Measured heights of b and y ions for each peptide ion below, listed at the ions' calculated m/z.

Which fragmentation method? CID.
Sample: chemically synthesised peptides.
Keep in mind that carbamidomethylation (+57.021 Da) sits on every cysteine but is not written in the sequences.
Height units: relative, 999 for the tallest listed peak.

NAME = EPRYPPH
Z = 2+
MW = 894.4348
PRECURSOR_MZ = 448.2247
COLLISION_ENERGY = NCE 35
Peak m/z | Intensity | Ion
--- | --- | ---
156.0768 | 20 | y1
253.1295 | 20 | y2
322.1635 | 60 | b5^2+
335.1770 | 10 | y5^2+
350.1823 | 30 | y3
370.6899 | 30 | b6^2+
383.2037 | 20 | b3
383.7034 | 999 | y6^2+
513.2456 | 10 | y4
546.2671 | 30 | b4
643.3198 | 10 | b5
740.3726 | 20 | b6
END

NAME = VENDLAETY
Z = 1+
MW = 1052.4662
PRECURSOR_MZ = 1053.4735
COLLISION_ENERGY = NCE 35
Peak m/z | Intensity | Ion
--- | --- | ---
343.1612 | 50 | b3
458.1881 | 50 | b4
483.2086 | 20 | y4
571.2722 | 170 | b5
596.2926 | 50 | y5
642.3093 | 310 | b6
711.3196 | 20 | y6
771.3519 | 629 | b7
825.3625 | 80 | y7
872.3996 | 999 | b8
END

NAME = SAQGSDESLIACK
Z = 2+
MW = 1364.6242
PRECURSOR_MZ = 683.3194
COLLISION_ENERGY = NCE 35
Peak m/z | Intensity | Ion
--- | --- | ---
287.1350 | 30 | b3
307.1435 | 150 | y2
344.1565 | 30 | b4
378.1806 | 609 | y3
410.7153 | 20 | y7^2+
431.1885 | 40 | b5
491.2646 | 260 | y4
511.7448 | 20 | y9^2+
540.2555 | 10 | y10^2+
546.2155 | 50 | b6
604.3487 | 999 | y5
639.8033 | 270 | y12^2+
675.2580 | 90 | b7
691.3807 | 140 | y6
762.2900 | 40 | b8
820.4233 | 120 | y7
875.3741 | 110 | b9
935.4503 | 260 | y8
988.4582 | 360 | b10
1022.4823 | 160 | y9
1059.4952 | 110 | b11
1079.5038 | 500 | y10
1207.5624 | 20 | y11
1219.5260 | 100 | b12
END

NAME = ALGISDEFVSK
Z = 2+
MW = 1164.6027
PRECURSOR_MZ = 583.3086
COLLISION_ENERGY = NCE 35
Peak m/z | Intensity | Ion
--- | --- | ---
185.1284 | 100 | b2
234.1448 | 60 | y2
242.1499 | 140 | b3
333.2133 | 30 | y3
355.2340 | 180 | b4
442.2660 | 40 | b5
480.2816 | 40 | y4
491.2480 | 80 | y9^2+
547.7900 | 70 | y10^2+
557.2930 | 20 | b6
609.3243 | 40 | y5
686.3356 | 20 | b7
724.3512 | 140 | y6
811.3832 | 999 | y7
833.4039 | 20 | b8
924.4673 | 70 | y8
932.4724 | 90 | b9
981.4888 | 719 | y9
1019.5044 | 20 | b10
END

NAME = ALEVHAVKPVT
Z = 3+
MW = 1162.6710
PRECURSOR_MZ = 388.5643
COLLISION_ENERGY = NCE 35
Peak m/z | Intensity | Ion
--- | --- | ---
120.0655 | 10 | y1
185.1284 | 160 | b2
275.6528 | 10 | b5^2+
307.6972 | 10 | y6^2+
311.1714 | 10 | b6^2+
314.1711 | 20 | b3
360.7056 | 10 | b7^2+
376.2267 | 50 | y7^2+
425.7609 | 90 | y8^2+
444.2816 | 20 | y4
473.2794 | 10 | b9^2+
490.2822 | 999 | y9^2+
522.8137 | 40 | b10^2+
546.8242 | 130 | y10^2+
END

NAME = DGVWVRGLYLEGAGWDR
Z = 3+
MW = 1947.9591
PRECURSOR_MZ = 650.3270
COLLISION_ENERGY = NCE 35
Peak m/z | Intensity | Ion
--- | --- | ---
272.1241 | 110 | b3
290.1459 | 130 | y2
331.1562 | 30 | y6^2+
357.1901 | 20 | b6^2+
395.6776 | 40 | y7^2+
442.2429 | 140 | b8^2+
452.2196 | 170 | y8^2+
458.2034 | 70 | b4
476.2252 | 300 | y3
523.7745 | 340 | b9^2+
533.2466 | 969 | y4
557.2719 | 130 | b5
580.3166 | 539 | b10^2+
590.2933 | 20 | y10^2+
604.2838 | 290 | y5
618.8040 | 90 | y11^2+
644.8379 | 40 | b11^2+
661.3052 | 999 | y6
673.3486 | 280 | b12^2+
696.8546 | 120 | y12^2+
708.8671 | 869 | b13^2+
713.3729 | 60 | b6
737.3779 | 390 | b14^2+
746.3888 | 190 | y13^2+
770.3944 | 10 | b7
790.3478 | 410 | y7
830.4175 | 160 | b15^2+
839.4285 | 989 | y14^2+
883.4785 | 210 | b8
887.9310 | 80 | b16^2+
888.9626 | 80 | y15^2+
903.4319 | 170 | y8
917.4734 | 20 | y16^2+
1046.5417 | 200 | b9
1066.4952 | 70 | y9
1159.6259 | 80 | b10
1288.6685 | 20 | b11
END

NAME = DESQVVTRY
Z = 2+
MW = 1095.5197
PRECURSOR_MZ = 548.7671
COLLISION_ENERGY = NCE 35
Peak m/z | Intensity | Ion
--- | --- | ---
182.0812 | 266 | y1
245.0768 | 122 | b2
332.1089 | 44 | b3
338.1823 | 155 | y2
383.2163 | 22 | y6^2+
426.7323 | 89 | y7^2+
439.2299 | 366 | y3
458.2302 | 999 | b8^2+
460.1674 | 100 | b4
491.2536 | 55 | y8^2+
538.2984 | 455 | y4
559.2358 | 200 | b5
637.3668 | 200 | y5
658.3043 | 211 | b6
759.3519 | 78 | b7
765.4254 | 67 | y6
852.4574 | 166 | y7
915.4531 | 599 | b8
END

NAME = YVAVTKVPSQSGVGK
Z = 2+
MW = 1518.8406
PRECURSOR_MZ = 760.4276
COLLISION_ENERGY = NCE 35
Peak m/z | Intensity | Ion
--- | --- | ---
263.1390 | 220 | b2
303.2027 | 30 | y3
334.1761 | 350 | b3
360.2242 | 80 | y4
429.7578 | 40 | b8^2+
433.2445 | 160 | b4
447.2562 | 150 | y5
493.7851 | 30 | y10^2+
534.2922 | 160 | b5
544.3090 | 60 | y11^2+
575.3148 | 50 | y6
580.8192 | 20 | b11^2+
593.8431 | 140 | y12^2+
609.3299 | 30 | b12^2+
629.3617 | 629 | y13^2+
658.8641 | 10 | b13^2+
662.3872 | 280 | b6
678.8959 | 70 | y14^2+
687.3748 | 20 | b14^2+
858.5084 | 999 | b8
945.5404 | 20 | b9
986.5629 | 500 | y10
1073.5990 | 50 | b10
1087.6106 | 909 | y11
1160.6310 | 30 | b11
1186.6790 | 120 | y12
1217.6525 | 30 | b12
1257.7162 | 160 | y13
1316.7208 | 130 | b13
1373.7423 | 30 | b14
END

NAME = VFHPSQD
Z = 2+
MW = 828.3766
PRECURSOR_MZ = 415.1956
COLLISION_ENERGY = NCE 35
Peak m/z | Intensity | Ion
--- | --- | ---
134.0448 | 270 | y1
247.1441 | 90 | b2
262.1034 | 70 | y2
284.6476 | 40 | b5^2+
349.1354 | 629 | y3
365.6614 | 40 | y6^2+
384.2030 | 949 | b3
446.1881 | 799 | y4
481.2558 | 20 | b4
568.2878 | 160 | b5
583.2471 | 160 | y5
696.3464 | 999 | b6
730.3155 | 100 | y6
END

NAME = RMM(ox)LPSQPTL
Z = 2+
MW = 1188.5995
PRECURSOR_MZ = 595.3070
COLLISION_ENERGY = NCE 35
Peak m/z | Intensity | Ion
--- | --- | ---
233.1496 | 30 | y2
330.2024 | 609 | y3
430.7095 | 10 | b7^2+
435.1843 | 40 | b3
458.2609 | 30 | y4
479.2359 | 50 | b8^2+
529.7597 | 569 | b9^2+
545.2930 | 10 | y5
548.2683 | 230 | b4
642.3457 | 180 | y6
645.3211 | 10 | b5
732.3531 | 30 | b6
755.4298 | 20 | y7
860.4117 | 999 | b7
END

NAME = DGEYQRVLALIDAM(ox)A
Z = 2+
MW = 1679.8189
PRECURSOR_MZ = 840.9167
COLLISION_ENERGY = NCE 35
Peak m/z | Intensity | Ion
--- | --- | ---
237.0903 | 10 | y2
308.1275 | 20 | y3
423.1544 | 310 | y4
536.2385 | 200 | y5
573.3011 | 20 | b10^2+
629.8431 | 20 | b11^2+
649.3225 | 130 | y6
687.3566 | 20 | b12^2+
690.3712 | 20 | y12^2+
720.3597 | 160 | y7
722.8752 | 40 | b13^2+
749.3213 | 30 | b6
783.4033 | 10 | y14^2+
796.3929 | 180 | b14^2+
848.3897 | 20 | b7
932.5121 | 10 | y9
961.4738 | 240 | b8
1032.5109 | 210 | b9
1088.6133 | 10 | y10
1145.5950 | 430 | b10
1258.6790 | 999 | b11
1373.7059 | 40 | b12
1444.7430 | 70 | b13
END

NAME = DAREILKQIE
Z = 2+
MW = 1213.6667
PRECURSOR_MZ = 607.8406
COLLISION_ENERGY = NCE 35
Peak m/z | Intensity | Ion
--- | --- | ---
261.1445 | 110 | y2
343.1725 | 40 | b3
372.2367 | 60 | y6^2+
389.2031 | 70 | y3
413.7427 | 70 | b7^2+
436.7580 | 60 | y7^2+
472.2150 | 50 | b4
477.7720 | 529 | b8^2+
514.8086 | 40 | y8^2+
517.2980 | 170 | y4
534.3140 | 689 | b9^2+
550.3271 | 999 | y9^2+
585.2991 | 869 | b5
630.3821 | 50 | y5
698.3832 | 659 | b6
743.4662 | 20 | y6
826.4781 | 789 | b7
872.5088 | 30 | y7
954.5367 | 160 | b8
END